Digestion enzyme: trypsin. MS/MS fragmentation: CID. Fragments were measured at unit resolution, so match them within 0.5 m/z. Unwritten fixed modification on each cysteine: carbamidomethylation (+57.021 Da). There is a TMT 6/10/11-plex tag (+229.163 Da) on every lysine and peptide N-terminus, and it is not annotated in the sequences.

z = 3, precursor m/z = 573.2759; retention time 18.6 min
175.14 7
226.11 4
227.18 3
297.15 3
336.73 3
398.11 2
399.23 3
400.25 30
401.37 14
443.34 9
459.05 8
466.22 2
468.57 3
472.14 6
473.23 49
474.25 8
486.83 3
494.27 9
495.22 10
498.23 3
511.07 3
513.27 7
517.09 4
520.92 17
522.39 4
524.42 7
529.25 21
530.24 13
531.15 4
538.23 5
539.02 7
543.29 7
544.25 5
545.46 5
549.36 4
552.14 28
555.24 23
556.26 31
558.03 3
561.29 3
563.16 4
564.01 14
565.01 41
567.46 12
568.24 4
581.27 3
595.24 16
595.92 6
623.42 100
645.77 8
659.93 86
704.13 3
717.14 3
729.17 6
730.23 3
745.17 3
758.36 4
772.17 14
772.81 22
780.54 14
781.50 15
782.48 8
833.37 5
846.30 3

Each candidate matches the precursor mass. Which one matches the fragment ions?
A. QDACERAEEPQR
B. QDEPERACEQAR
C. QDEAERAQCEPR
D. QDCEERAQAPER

A, sequence QDACERAEEPQR. Compare the matched b and y ions: 15 for A, 4 for B, 7 for C and 8 for D.

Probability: 0.99
Explained peaks: y1+ = 175.14, y3+ = 400.25, y7++ = 443.34, b2+ = 473.23, b2+ iso1 = 474.25, b6++ = 495.22, y4+ = 529.25, precursor-H2O+++ = 567.46, b8++ = 595.24, y10++ = 623.42, b9++ = 659.93, b11++ = 772.81, b5+ = 833.37